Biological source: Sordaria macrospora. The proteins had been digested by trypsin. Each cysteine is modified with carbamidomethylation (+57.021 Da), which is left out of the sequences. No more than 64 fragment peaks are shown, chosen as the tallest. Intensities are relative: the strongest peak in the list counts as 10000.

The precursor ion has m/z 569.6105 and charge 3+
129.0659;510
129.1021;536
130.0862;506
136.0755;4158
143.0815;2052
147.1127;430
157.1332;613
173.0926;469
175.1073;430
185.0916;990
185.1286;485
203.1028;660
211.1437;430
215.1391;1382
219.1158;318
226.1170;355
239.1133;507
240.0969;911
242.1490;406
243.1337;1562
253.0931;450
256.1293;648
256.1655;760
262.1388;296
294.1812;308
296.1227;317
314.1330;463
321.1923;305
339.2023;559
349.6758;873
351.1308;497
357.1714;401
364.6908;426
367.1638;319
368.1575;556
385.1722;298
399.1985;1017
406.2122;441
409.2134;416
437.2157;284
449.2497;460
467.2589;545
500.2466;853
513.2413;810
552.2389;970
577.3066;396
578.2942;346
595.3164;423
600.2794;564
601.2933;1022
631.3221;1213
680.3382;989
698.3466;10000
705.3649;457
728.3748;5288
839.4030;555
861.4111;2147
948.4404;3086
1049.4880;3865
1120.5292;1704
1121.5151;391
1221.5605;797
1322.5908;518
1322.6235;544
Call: AALETTATSYPTTHDK
Est. probability: 0.99
Modifications: none | Calculated mass: 1705.8159 Da | Precursor error: -3.6 ppm | Matched intensity: 67% | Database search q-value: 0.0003 | Taxon: Sordaria macrospora | Neutral mass: 1705.810 Da | Peptide ends: one end was not made by the enzyme | Order taken from the database: none
Peak identities:
129.10  y1-H2O
130.09  y1-NH3
136.08  Y immonium
143.08  b2
147.11  y1
157.13  internal AL-CO
173.09  internal TA
175.11  internal TT-CO
185.09  internal TT-H2O
185.13  internal AL
203.10  internal TT
215.14  internal LE-CO
239.11  internal TH
243.13  internal LE
253.09  internal HD
256.17  b3
262.14  y2
349.68  y6++
399.20  y3
437.22  internal PTTH
500.25  y4
552.24  internal PTTHD
601.29  y5
680.34  y6-H2O
698.35  y6
861.41  y7
948.44  y8
1049.49  y9
1120.53  y10
1322.62  y12